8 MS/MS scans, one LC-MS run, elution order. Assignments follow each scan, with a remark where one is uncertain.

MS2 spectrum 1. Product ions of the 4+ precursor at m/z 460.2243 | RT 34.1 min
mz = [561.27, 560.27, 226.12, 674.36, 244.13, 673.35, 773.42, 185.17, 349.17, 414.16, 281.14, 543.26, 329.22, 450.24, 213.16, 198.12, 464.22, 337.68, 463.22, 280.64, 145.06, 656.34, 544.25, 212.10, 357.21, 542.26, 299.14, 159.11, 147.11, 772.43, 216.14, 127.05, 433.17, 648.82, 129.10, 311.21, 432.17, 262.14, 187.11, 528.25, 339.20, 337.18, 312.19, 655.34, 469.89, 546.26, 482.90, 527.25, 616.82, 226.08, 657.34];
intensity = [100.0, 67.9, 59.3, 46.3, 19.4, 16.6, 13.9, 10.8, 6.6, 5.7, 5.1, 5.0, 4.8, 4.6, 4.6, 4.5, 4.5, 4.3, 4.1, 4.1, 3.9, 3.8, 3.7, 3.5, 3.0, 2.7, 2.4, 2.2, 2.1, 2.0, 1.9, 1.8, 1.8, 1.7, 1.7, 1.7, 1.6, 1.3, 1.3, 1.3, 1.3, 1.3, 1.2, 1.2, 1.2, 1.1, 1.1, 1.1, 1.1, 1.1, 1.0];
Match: ENLGQGVM[Oxidation]VHRHEGMK (tentative); ENLGQGVMVHRHEGM[Oxidation]K (speculative)
Too few site-determining ions to place the modification firmly.
Fragment matches (top candidate): 129.10: y1-18, 147.11: y1, 226.08: b2-18, 464.22: y4, 542.26: b5, 616.82: y11-64^2+, 648.82: y11^2+
Another precursor seems to contribute: GSVLPNSDK (2+, m/z 458.74): 145.06: b2, 244.13: b3, 262.14: y2, 349.17: y3, 357.21: b4, 463.22: y4, 560.27: y5, 655.34: b7, 673.35: y6

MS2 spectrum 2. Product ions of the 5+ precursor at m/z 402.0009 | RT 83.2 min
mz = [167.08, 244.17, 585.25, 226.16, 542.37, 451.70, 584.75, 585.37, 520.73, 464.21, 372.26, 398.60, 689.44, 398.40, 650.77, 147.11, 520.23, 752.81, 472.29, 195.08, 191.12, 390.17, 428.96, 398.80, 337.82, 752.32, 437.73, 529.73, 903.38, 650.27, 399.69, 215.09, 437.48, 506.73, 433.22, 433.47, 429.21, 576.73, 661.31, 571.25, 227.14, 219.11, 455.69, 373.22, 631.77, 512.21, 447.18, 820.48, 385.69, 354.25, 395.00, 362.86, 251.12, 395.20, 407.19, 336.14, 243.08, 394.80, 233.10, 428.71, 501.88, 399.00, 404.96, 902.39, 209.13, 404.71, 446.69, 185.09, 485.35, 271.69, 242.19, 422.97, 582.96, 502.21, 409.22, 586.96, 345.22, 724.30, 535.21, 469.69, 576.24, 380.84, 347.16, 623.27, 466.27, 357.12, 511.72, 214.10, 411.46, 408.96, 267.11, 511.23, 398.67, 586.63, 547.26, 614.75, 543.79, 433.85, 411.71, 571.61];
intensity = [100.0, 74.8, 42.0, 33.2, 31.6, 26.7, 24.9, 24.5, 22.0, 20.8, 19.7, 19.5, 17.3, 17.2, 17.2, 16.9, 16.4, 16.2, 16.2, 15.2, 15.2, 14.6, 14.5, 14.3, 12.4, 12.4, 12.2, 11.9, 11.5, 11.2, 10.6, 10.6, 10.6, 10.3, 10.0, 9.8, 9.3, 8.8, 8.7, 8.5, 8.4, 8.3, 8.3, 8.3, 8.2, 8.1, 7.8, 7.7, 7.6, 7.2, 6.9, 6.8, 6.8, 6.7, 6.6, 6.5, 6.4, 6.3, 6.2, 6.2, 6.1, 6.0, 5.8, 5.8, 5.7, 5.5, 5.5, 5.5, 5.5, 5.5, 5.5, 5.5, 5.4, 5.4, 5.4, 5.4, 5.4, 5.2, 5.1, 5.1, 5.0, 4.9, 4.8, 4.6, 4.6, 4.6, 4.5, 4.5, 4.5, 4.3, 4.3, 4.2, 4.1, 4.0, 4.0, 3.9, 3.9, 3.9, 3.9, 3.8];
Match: QMNQRFDHEMFGLKPK (firm)
From protein: Flavin-containing monooxygenase 5 (Fmo5, P97872) | Location: 260-275 | Taxon: Mus musculus
Fragment matches: 147.11: y1, 226.16: y2-18, 227.14: y2-17, 242.19: int. LK, 243.08: b2-17, 244.17: y2, 267.11: int. HE, 271.69: y5^2+, 336.14: int. MFG, 345.22: y6^2+, 354.25: y3-18, 357.12: b3-17, 362.86: y9^3+, 372.26: y3, 398.40: precursor-18^5+, 398.60: precursor-17^5+, 398.80: precursor-17^5+ M+1, 399.00: precursor-17^5+ M+2, 451.70: b7-18^2+, 485.35: y4, 502.21: b4, 520.23: b8-18^2+, 520.73: b8-17^2+, 542.37: y5, 543.79: y9^2+, 547.26: int. QRFD, 582.96: y14^3+, 584.75: b9-18^2+, 585.25: b9-17^2+, 650.27: b10-18^2+, 650.77: b10-17^2+, 689.44: y6, 724.30: b11-17^2+, 752.32: b12-18^2+, 752.81: b12-17^2+, 820.48: y7, 902.39: b7-18, 903.38: b7-17

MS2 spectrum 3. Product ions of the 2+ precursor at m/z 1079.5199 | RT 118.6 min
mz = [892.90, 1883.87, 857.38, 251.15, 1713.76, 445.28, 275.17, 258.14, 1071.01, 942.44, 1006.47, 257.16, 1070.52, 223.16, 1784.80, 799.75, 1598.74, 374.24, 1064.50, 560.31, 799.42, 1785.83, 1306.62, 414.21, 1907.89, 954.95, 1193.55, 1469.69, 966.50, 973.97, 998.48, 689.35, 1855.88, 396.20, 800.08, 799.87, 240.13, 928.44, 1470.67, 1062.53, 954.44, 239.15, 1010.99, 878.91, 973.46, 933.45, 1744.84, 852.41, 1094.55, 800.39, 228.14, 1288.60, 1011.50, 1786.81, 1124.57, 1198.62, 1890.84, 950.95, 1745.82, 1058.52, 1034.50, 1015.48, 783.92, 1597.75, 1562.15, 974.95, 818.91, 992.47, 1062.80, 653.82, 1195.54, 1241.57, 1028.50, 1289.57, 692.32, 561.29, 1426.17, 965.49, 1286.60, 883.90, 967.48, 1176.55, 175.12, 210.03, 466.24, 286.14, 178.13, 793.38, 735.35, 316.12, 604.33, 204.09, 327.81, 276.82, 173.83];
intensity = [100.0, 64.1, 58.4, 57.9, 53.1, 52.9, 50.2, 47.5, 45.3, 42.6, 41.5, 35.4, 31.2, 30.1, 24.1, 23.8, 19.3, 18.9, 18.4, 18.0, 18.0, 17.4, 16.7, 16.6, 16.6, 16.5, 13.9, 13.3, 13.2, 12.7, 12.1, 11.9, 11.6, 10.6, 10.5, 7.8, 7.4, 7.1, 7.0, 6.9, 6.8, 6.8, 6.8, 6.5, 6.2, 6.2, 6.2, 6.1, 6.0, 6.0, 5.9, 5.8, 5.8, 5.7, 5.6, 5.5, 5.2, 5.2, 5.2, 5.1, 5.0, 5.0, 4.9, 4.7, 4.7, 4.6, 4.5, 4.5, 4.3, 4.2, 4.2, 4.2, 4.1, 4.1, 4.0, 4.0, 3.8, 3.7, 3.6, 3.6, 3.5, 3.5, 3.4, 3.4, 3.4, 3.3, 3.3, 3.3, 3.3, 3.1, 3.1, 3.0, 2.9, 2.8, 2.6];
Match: HLYFMTRDELYEDAVQK (firm)
From protein: Peroxisomal acyl-coenzyme A oxidase 2 (Acox2, Q9QXD1) | Location: 67-83 | Taxon: Mus musculus
Fragment matches: 223.16: a2, 228.14: int. VQ, 251.15: b2, 257.16: y2-18, 258.14: y2-17, 275.17: y2, 286.14: int. DAV, 374.24: y3, 396.20: b3-18, 414.21: b3, 445.28: y4, 560.31: y5, 653.82: b10^2+, 689.35: y6, 692.32: b5, 735.35: b11^2+, 793.38: b6, 799.87: b12^2+, 852.41: y7, 857.38: b13^2+, 883.90: b14-18^2+, 892.90: b14^2+, 933.45: b15-18^2+, 942.44: b15^2+, 954.44: y15^2+, 965.49: y8, 1006.47: b16^2+, 1010.99: y16^2+, 1064.50: b8, 1070.52: precursor-18^2+, 1071.01: precursor-17^2+, 1094.55: y9, 1193.55: b9, 1288.60: b10-18, 1306.62: b10, 1469.69: b11, 1597.75: y13, 1598.74: b12, 1713.76: b13, 1744.84: y14, 1784.80: b14, 1855.88: a15, 1883.87: b15, 1890.84: y15-17, 1907.89: y15

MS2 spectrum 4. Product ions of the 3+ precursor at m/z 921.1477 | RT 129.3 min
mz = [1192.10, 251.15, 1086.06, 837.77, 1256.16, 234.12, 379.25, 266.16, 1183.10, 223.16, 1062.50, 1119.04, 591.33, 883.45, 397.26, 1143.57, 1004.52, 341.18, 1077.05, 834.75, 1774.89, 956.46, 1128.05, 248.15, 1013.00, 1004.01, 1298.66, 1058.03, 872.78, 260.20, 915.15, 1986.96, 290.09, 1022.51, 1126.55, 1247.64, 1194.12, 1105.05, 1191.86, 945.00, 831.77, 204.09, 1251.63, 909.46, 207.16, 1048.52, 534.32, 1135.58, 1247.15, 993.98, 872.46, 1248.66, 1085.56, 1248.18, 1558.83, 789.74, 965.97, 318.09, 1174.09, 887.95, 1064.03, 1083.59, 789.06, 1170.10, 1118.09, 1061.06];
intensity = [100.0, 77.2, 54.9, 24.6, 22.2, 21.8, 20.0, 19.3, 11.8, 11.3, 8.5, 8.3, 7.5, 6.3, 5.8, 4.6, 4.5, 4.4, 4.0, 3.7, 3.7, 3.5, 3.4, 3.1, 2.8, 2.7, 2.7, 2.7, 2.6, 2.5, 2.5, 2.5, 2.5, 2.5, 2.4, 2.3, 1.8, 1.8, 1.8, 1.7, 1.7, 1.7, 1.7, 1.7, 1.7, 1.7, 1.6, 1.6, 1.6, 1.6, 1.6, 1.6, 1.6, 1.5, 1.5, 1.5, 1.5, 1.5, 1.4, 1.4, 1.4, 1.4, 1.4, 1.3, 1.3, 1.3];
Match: IHKPDPWLSEFLSQYRETHHIK (firm)
From protein: Peroxisomal bifunctional enzyme (Ehhadh, Q9DBM2) | Location: 584-605 | Taxon: Mus musculus
Fragment matches: 223.16: a2, 251.15: b2, 260.20: y2, 266.16: int. HK, 341.18: int. KPD, 379.25: b3, 397.26: y3, 534.32: y4, 591.33: b5, 837.77: y20^3+, 883.45: y21^3+, 887.95: y14^2+, 915.15: precursor-18^3+, 1064.03: b17^2+, 1077.05: y17-18^2+, 1083.59: y8, 1086.06: y17^2+, 1143.57: y18^2+, 1174.09: b19-18^2+, 1183.10: b19^2+, 1192.10: y19^2+, 1247.15: y20-18^2+, 1247.64: y20-17^2+, 1251.63: b20^2+, 1256.16: y20^2+, 1298.66: y10, 1558.83: y12, 1774.89: y14

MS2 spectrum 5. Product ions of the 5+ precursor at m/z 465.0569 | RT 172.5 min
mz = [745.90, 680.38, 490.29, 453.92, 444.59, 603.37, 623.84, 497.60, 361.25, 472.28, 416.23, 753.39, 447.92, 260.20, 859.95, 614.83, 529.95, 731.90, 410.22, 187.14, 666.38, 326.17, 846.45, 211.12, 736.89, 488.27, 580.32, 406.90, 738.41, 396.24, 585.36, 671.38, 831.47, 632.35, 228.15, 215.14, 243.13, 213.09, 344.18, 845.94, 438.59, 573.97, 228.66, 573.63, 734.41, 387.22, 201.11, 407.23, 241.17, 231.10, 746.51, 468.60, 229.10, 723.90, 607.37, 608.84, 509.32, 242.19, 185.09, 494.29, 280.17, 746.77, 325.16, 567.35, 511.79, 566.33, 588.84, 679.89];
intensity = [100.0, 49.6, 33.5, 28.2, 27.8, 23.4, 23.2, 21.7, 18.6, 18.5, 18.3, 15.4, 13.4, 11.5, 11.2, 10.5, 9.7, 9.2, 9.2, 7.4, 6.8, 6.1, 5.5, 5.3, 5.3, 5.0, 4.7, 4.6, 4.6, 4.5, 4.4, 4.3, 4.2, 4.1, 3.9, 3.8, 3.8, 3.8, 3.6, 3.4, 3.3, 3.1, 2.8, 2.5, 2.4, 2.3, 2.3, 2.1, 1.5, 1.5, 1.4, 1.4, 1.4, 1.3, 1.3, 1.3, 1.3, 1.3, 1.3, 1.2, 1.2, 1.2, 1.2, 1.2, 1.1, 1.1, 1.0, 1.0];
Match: ARPALEDLRHSLMPMLETLK (firm)
From protein: Apolipoprotein A-I (Apoa1, Q00623) | Location: 228-247 | Taxon: Mus musculus
Fragment matches: 187.14: int. TL-28, 201.11: int. MP-28, 211.12: b2-17, 213.09: int. ET-18, 215.14: int. TL, 228.15: b2, 229.10: int. MP, 231.10: int. ET, 242.19: y2-18, 243.13: int. LE, 260.20: y2, 326.17: int. LET-18, 344.18: int. LET, 361.25: y3, 387.22: b10^3+, 396.24: b4, 407.23: y7-18^2+, 453.92: b12^3+, 472.28: y4-18, 490.29: y4, 494.29: int. LRHS, 497.60: b13^3+, 509.32: b5, 511.79: b9^2+, 529.95: b14^3+, 573.63: b15^3+, 573.97: b15^3+ M+1, 580.32: b10^2+, 585.36: y5-18, 603.37: y5, 614.83: b11-18^2+, 623.84: b11^2+, 671.38: b12-18^2+, 680.38: b12^2+, 734.41: y6, 736.89: b13-18^2+, 745.90: b13^2+, 753.39: b7, 831.47: y7, 859.95: b15^2+

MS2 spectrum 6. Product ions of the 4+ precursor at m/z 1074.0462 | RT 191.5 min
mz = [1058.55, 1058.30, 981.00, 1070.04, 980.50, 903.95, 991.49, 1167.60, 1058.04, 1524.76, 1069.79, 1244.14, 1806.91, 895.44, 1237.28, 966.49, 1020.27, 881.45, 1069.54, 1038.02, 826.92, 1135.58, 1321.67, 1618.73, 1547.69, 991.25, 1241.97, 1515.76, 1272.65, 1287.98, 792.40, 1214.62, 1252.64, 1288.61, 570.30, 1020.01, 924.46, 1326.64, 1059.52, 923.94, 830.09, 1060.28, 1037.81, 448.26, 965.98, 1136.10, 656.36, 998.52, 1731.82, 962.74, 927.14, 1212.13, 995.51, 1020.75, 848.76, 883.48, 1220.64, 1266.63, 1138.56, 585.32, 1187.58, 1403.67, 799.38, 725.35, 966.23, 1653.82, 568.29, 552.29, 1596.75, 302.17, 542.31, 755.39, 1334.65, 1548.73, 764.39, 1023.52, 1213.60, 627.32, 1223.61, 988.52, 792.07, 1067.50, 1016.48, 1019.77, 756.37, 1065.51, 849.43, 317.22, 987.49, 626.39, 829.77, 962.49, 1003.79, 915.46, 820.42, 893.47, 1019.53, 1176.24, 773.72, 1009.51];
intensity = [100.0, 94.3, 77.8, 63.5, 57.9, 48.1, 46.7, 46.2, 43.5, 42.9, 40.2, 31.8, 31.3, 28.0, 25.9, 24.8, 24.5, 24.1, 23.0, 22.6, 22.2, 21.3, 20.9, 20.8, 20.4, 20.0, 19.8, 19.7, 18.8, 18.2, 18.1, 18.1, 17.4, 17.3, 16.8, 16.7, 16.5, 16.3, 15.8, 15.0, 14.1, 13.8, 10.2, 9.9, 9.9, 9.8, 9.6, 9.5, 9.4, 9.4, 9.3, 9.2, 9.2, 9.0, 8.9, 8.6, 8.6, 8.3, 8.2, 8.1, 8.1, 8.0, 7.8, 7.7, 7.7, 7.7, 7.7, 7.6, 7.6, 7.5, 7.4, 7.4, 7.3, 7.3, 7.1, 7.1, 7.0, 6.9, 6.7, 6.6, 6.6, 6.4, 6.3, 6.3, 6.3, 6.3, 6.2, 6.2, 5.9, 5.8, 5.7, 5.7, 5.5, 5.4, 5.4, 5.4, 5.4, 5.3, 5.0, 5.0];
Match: AFITHGGANGLYEAIHHGIPM[Oxidation]IGIPLFGEQHDNIAHMVAK (good)
From protein: UDP-glucuronosyltransferase (Ugt2b36, Q3UEP4) | Location: 371-410 | Taxon: Mus musculus
Fragment matches: 317.22: y3, 448.26: y4, 542.31: a5, 552.29: b5-18, 568.29: y10^2+, 570.30: b5, 585.32: y5, 627.32: b6, 656.36: y6, 725.35: y13^2+, 755.39: b8, 792.07: b23^3+, 792.40: b23^3+ M+1, 826.92: b16^2+, 829.77: b24^3+, 883.48: y8, 895.44: b17^2+, 903.95: y16^2+, 915.46: b18-17^2+, 923.94: b18^2+, 980.50: b19^2+, 981.00: b19^2+ M+1, 991.25: y37^4+, 991.49: y37^4+ M+1, 998.52: y9, 1020.01: b20-18^2+, 1058.04: precursor-64^4+, 1058.30: precursor-64^4+ M+1, 1058.55: precursor-64^4+ M+2, 1069.54: precursor-18^4+, 1069.79: precursor-17^4+, 1070.04: precursor-17^4+ M+1, 1135.58: y10, 1167.60: y21^2+, 1187.58: b23^2+, 1220.64: y23-64^2+, 1241.97: y35^3+, 1244.14: b24^2+, 1252.64: y23^2+, 1515.76: b15, 1596.75: y14, 1806.91: y16

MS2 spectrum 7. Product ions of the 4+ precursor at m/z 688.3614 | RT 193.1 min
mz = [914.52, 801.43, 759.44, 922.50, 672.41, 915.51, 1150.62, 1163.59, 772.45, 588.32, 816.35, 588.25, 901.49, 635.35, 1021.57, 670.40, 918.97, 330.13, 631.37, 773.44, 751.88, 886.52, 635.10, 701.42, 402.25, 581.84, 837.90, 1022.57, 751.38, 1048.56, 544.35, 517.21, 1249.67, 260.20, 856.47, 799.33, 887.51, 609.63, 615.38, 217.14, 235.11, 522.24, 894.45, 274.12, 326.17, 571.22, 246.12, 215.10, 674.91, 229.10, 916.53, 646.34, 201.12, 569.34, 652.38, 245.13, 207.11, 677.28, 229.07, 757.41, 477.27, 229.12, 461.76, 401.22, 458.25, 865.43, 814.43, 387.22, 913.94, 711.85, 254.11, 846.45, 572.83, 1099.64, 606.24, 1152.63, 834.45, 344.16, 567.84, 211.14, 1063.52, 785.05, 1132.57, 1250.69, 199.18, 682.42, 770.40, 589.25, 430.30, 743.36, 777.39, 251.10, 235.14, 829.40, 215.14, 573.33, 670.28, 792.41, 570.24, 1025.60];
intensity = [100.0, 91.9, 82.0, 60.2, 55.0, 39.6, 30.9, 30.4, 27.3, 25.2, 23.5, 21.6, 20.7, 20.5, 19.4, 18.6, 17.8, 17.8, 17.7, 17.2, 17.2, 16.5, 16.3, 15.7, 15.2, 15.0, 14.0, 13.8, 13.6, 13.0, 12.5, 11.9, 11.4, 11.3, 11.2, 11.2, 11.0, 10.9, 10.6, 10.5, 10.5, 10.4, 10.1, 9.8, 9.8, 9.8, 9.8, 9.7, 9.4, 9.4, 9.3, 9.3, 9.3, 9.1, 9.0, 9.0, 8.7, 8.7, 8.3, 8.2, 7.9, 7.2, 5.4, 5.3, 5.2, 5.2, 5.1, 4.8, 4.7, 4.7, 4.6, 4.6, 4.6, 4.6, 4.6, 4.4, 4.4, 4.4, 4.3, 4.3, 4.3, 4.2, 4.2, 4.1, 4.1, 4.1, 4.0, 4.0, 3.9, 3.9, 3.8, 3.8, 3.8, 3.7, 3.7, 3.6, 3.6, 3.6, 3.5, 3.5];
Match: ADRIITMLPSSMNAVEVYSGANGILK (firm)
From protein: 3-hydroxyisobutyrate dehydrogenase, mitochondrial (Hibadh, Q99L13) | Location: 95-120 | Taxon: Mus musculus
Fragment matches: 201.12: int. VE-28, 211.14: int. LP, 215.14: int. IT, 229.12: int. VE, 251.10: int. YS, 260.20: y2, 401.22: b7^2+, 430.30: y4, 461.76: y9^2+, 517.21: int. PSSMN, 544.35: y5, 569.34: b5, 615.38: y6, 652.38: b6-18, 672.41: y7, 751.38: b14^2+, 751.88: b14^2+ M+1, 759.44: y8, 773.44: a7, 792.41: b15-17^2+, 801.43: b7, 886.52: a8, 914.52: b8, 918.97: y18^2+, 922.50: y9, 1021.57: y10, 1150.62: y11
Another precursor seems to contribute: DVDFEAIWGAVR (2+, m/z 689.34): 215.10: b2, 330.13: b3, 402.25: y4, 588.32: y5, 606.24: b5, 677.28: b6, 772.45: y7, 901.49: y8, 1048.56: y9, 1163.59: y10

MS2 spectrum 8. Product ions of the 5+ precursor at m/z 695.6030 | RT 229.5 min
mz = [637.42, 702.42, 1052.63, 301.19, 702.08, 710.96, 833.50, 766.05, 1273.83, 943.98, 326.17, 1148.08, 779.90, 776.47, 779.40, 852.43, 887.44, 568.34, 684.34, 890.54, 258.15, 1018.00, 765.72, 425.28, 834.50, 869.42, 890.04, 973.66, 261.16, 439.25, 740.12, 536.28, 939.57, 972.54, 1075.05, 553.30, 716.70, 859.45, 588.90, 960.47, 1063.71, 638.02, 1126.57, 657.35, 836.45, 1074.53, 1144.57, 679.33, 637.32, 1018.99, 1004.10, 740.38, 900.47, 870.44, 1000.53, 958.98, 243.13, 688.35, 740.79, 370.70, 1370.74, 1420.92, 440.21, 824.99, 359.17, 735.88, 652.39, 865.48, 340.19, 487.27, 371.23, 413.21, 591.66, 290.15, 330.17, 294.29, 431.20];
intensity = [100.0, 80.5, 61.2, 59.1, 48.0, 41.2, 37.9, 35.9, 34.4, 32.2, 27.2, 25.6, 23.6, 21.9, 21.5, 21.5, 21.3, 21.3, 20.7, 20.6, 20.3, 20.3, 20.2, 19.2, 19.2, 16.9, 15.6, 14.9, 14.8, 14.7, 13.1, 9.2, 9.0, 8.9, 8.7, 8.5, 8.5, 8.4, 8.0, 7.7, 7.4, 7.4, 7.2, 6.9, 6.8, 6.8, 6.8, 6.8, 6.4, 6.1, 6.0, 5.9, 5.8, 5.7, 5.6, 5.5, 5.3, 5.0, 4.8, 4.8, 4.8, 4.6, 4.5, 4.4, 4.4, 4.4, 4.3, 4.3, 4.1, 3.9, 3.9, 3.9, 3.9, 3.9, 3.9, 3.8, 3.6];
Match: VLEDSLTEISGLIPEVLNMFPILLRIPGLPGK (firm)
From protein: Cytochrome P450 2D10 (Cyp2d10, P24456) | Location: 211-242 | Taxon: Mus musculus
Fragment matches: 243.13: int. LE, 258.15: int. ISG, 301.19: y3, 326.17: int. PEV, 330.17: int. EIS, 340.19: int. IPE, 371.23: int. ISGL, 425.28: y12^3+, 439.25: int. IPEV, 553.30: int. PEVLN, 568.34: y6, 588.90: y11^2+, 637.42: y12^2+, 657.35: b6, 684.34: int. PEVLNM, 702.08: y19^3+, 702.42: y19^3+ M+1, 710.96: y13^2+, 740.38: b7-18, 776.47: y14^2+, 824.99: y15-17^2+, 833.50: y15^2+, 869.42: b8-18, 887.44: b8, 890.04: y16^2+, 890.54: y16^2+ M+1, 939.57: y17^2+, 1000.53: b9, 1004.10: y18^2+, 1052.63: y19^2+, 1063.71: y10, 1126.57: b11-18, 1144.57: b11, 1273.83: y12, 1370.74: b13, 1420.92: y13

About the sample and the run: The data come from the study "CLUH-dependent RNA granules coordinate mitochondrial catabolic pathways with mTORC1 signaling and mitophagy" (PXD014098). Taxon: Mus musculus. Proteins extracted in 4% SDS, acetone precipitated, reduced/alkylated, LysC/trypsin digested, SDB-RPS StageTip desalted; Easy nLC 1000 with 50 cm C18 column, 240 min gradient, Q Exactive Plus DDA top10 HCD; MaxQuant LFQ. Experimental condition: material: primary hepatocytes; genotype: liver-specific Cluh knockout. Protein cleavage by trypsin. Ion dissociation was performed by HCD.